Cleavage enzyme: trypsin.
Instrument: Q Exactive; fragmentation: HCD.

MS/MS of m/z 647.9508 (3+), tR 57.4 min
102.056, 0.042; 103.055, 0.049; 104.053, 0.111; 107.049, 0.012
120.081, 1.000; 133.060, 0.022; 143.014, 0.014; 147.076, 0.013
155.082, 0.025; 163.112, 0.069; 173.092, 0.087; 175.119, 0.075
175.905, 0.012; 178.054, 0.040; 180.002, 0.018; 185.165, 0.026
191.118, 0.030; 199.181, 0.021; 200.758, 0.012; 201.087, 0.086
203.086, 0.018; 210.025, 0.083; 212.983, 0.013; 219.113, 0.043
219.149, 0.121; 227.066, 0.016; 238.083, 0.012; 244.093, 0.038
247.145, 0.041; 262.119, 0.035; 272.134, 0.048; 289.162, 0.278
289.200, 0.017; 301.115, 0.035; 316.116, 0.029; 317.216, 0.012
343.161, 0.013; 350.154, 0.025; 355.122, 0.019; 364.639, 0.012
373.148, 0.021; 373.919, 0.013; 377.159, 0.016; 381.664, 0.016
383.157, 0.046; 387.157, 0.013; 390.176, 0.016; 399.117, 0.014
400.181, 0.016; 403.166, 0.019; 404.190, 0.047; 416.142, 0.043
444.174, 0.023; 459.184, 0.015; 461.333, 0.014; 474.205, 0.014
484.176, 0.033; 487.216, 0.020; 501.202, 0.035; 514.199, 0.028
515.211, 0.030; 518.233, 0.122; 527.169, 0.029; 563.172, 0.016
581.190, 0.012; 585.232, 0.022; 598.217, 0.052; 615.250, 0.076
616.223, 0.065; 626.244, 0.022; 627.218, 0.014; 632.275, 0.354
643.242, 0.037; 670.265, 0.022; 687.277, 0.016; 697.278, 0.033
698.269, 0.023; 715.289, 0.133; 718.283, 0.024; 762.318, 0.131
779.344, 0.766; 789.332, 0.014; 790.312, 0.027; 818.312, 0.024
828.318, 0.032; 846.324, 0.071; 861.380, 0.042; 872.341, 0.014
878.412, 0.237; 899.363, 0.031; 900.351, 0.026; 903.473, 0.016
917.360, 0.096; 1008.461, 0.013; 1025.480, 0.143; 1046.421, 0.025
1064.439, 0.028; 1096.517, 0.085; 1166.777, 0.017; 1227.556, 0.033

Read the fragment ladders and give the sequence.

Converting the precursor at m/z 647.9508 (3+) to neutral mass gives 1940.831 Da.

The y-ion series, read from the C-terminus, with a start of 19.018 (water plus a proton):
y1 175.119: +156.101 = R
y2 289.162: +114.043 = N
y3 404.190: +115.028 = D
y4 518.233: +114.043 = N
y5 632.275: +114.042 = N
y6 779.344: +147.069 = F
y7 878.412: +99.068 = V
y8 1025.480: +147.068 = F
y9 1096.517: +71.037 = A
y10 1227.556: +131.039 = M
Subtracting the last y ion from MH+: 714.28 = residues not identified by this step

The b series is read from the N-terminus and starts from a proton (1.007):
b2 201.087: +200.080 = a gap that may be A + E (this step gives no order)
b3 316.116: +115.029 = D
b4 444.174: +128.058 = Q
b6 616.223: +172.049 = a gap that may be D + G (this step gives no order)
b7 715.289: +99.066 = V
b8 846.324: +131.035 = M
b9 917.360: +71.036 = A
b10 1064.439: +147.079 = F

These singly charged ions give only part of the sequence: [gap 200.080]DQ[gap 172.049]VMAFVFNNDNR.

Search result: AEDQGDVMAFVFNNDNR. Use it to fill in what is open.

AE accounts for the 200.080 gap (calc. 200.080).
GD accounts for the 172.049 gap (calc. 172.048).
Calculated mass 1940.832 Da; observed 1940.831 Da.

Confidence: 99%
Fragment matches: 102.056 (E immonium), 104.053 (M immonium), 120.081 (F immonium), 173.092 (a_2+), 175.119 (y_1+), 191.118 (internal-AF-CO), 201.087 (b_2+), 203.086 (internal-MA), 219.113 (internal-AF), 219.149 (internal-FV-CO), 244.093 (internal-DQ), 247.145 (internal-FV), 262.119 (internal-FN), 272.134 (y_2-NH3+), 289.162 (y_2+), 301.115 (internal-DQG), 316.116 (b_3+), 350.154 (internal-MAF), 381.664 (y_6-NH3++), 387.157 (y_3-NH3+), 390.176 (y_6++), 400.181 (internal-QGDV), 403.166 (internal-GDVM), 404.190 (y_3+), 416.142 (internal-DQGD), 444.174 (b_4+), 518.233 (y_4+), 598.217 (b_6-H2O+), 615.250 (y_5-NH3+), 616.223 (b_6+), 632.275 (y_5+), 697.278 (b_7-H2O+), 698.269 (b_7-NH3+), 715.289 (b_7+), 762.318 (y_6-NH3+), 779.344 (y_6+), 828.318 (b_8-H2O+), 846.324 (b_8+), 861.380 (y_7-NH3+), 878.412 (y_7+), 899.363 (b_9-H2O+), 900.351 (b_9-NH3+), 917.360 (b_9+), 1008.461 (y_8-NH3+), 1025.480 (y_8+), 1046.421 (b_10-H2O+), 1064.439 (b_10+), 1096.517 (y_9+), 1227.556 (y_10+)